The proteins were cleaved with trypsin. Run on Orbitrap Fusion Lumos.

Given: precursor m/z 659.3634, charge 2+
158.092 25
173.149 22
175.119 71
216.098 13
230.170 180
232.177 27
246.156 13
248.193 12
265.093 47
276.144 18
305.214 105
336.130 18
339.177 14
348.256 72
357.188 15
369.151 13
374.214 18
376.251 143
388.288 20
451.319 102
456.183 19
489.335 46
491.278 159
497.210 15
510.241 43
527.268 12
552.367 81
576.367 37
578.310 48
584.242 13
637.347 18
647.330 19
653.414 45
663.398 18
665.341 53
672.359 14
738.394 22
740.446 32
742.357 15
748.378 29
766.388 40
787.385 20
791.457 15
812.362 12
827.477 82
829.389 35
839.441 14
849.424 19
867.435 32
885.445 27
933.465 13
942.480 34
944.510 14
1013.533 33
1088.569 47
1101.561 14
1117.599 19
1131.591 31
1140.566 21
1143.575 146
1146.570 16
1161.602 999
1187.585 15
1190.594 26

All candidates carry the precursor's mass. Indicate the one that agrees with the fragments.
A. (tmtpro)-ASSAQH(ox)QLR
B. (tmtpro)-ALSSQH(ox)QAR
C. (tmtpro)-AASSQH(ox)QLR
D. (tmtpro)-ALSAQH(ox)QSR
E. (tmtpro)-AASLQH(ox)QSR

B. The b and y ions that match come to 3 for A, 13 for B, 3 for C, 7 for D and 3 for E.

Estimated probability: 90%
Ion assignments:
y1-NH3: 158.09
y1: 175.12
y2: 246.16
cleaved tag: 305.21
a1: 348.26
y3-NH3: 357.19
y3: 374.21
b1: 376.25
b2: 489.34
y4-NH3: 510.24
y4: 527.27
b3: 576.37
b4: 663.40
y6: 742.36
b5: 791.46
y7-NH3: 812.36
y7: 829.39
y8: 942.48
b6: 944.51